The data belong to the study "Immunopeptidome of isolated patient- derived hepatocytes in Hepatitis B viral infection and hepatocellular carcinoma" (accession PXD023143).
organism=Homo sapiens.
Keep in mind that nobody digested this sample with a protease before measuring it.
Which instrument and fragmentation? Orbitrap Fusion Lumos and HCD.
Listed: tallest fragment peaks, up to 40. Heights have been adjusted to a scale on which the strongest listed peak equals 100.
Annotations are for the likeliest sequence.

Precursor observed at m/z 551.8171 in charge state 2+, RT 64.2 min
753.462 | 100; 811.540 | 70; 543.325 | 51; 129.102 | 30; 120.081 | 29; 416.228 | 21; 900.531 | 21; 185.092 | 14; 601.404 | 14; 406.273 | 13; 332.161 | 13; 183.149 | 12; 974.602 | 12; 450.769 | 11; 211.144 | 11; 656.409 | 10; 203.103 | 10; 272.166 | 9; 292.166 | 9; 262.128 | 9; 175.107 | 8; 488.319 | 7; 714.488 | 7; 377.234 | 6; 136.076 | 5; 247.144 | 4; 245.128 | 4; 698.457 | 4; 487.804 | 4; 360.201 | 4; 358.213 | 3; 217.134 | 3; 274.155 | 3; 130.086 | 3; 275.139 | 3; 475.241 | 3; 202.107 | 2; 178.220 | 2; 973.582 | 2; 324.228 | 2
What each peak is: {"753.462": "y7", "543.325": "y5", "120.081": "Imm-F", "900.531": "y8", "185.092": "b2-18", "332.161": "b3-18", "183.149": "internal PL-28", "450.769": "y8^2+", "211.144": "internal PL", "656.409": "y6", "203.103": "b2", "272.166": "y5^2+", "175.107": "a2", "377.234": "y7^2+", "245.128": "internal FP", "358.213": "internal FPL", "217.134": "internal FP-28"}
Call: TTFPLPVATR
Confidence: fairly confident
Modifications: none | Formula: C51H83N13O14 | Precursor error: +1.3 ppm | Explained intensity: 58% | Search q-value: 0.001 | Precursor neutral mass: 1101.620 Da
Likely co-fragmented peptide: KYPLLISRI (2+, m/z 551.85): b2 292.166, y4 488.319, y5 601.404, y6 714.488, y7 811.540, y8 974.602